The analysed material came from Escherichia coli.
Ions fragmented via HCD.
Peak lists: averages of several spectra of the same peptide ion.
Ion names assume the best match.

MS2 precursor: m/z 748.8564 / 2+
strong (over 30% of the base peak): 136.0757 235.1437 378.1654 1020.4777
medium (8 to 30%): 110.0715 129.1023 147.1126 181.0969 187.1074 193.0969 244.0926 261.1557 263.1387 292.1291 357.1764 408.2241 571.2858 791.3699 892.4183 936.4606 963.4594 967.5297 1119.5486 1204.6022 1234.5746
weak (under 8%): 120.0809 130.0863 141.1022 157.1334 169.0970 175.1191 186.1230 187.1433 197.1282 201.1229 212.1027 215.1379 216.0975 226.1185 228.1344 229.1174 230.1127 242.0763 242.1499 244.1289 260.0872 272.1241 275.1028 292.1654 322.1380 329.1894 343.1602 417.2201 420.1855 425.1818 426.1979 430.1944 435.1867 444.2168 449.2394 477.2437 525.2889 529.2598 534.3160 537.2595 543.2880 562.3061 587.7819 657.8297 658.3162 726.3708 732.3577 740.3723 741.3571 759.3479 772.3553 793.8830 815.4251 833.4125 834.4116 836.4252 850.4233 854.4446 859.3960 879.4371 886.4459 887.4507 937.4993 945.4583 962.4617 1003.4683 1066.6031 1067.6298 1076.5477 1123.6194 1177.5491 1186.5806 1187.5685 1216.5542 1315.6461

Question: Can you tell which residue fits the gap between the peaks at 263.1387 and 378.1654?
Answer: The gap amounts to 115.0267; the matching residue is aspartate (D) at residue mass 115.0269.

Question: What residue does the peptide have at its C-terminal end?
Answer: Lysine (K).

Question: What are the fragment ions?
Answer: 147.1126 [y1 +K], 261.1557 [y2 +N], 408.2241 [y3 +F], 571.2858 [y4 +Y], 791.3699 [y5 +Y[Carbamidomethyl]], 892.4183 [y6 +T], 963.4594 [y7 +A], 1020.4777 [y8 +G], 1119.5486 [y9 +V], 1234.5746 [y10 +D], 263.1387 [b2 +YV], 378.1654 [b3 +D], 129.1023 [y1-H2O], 130.0863 [y1-NH3], 244.1289 [y2-NH3], 1216.5542 [y10-H2O], 658.3162 [y11-H2O++], 235.1437 [a2], 212.1027 [int(GAT-H2O)], 228.1344 [int(VGA)], 230.1127 [int(GAT)], 272.1241 [int(DVG)], 322.1380 [int(TY[Carbamidomethyl])], 343.1602 [int(DVGA)], 425.1818 [int(YFN)], 120.0809 [F immonium], 136.0757 [Y immonium]

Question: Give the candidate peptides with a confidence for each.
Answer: YVDVGATY[Carbamidomethyl]YFNK (0.99)

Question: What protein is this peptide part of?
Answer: Putative outer membrane porin protein NmpC (nmpC, P21420), residues 316 to 327 (shared; other genes: 1).

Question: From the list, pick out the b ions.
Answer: b2 and b3.

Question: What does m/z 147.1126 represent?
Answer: That's y1 at m/z 147.1126, in other words the last residue (K), charge 1+.

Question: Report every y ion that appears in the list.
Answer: y1, y2, y3, y4, y5, y6, y7, y8, y9 and y10.